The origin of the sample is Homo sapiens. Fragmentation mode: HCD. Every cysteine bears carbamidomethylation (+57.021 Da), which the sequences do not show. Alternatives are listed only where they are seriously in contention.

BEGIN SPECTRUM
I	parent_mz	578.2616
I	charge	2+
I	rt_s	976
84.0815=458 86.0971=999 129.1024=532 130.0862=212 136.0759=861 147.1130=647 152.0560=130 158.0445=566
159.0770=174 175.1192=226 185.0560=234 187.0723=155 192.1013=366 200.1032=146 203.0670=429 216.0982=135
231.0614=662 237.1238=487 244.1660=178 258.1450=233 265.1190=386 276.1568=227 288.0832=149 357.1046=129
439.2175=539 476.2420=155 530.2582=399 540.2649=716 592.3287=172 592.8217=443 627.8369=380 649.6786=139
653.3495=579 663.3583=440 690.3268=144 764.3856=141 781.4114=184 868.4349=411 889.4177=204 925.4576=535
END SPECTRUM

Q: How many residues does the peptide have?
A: It has 10 residues.

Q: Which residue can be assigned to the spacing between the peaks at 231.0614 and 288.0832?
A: Gap 57.0218: glycine (G), residue mass 57.0215.

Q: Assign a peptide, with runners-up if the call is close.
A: N[+0.9840]DGSQITYEK
Certainty: high, 99%
Runners-up: n/a

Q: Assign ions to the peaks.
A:
| m/z | ion |
|---|---|
| 84.0815 | immonium K-17 |
| 86.0971 | immonium L/I |
| 129.1024 | y1-18 |
| 130.0862 | y1-17 |
| 136.0759 | immonium Y |
| 147.1130 | y1 |
| 203.0670 | a2 |
| 216.0982 | internal SQ |
| 231.0614 | b2 |
| 237.1238 | internal TY-28 |
| 258.1450 | y2-18 |
| 265.1190 | internal TY |
| 276.1568 | y2 |
| 288.0832 | b3 |
| 357.1046 | b4-18 |
| 439.2175 | y3 |
| 540.2649 | y4 |
| 653.3495 | y5 |
| 764.3856 | y6-17 |
| 781.4114 | y6 |
| 868.4349 | y7 |
| 925.4576 | y8 |

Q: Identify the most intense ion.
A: m/z: 86.0971 | Ion: immonium L/I | Description: the immonium ion of leucine or isoleucine

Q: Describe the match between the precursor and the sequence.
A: With a calculated m/z of 578.2619, the error comes to -0.4 ppm.

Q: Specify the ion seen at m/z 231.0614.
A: The signal at m/z 231.0614 corresponds to b2, namely the first 2 residues (ND), charge 1+.

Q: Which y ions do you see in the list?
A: y1, y2, y3, y4, y5, y6, y7 and y8.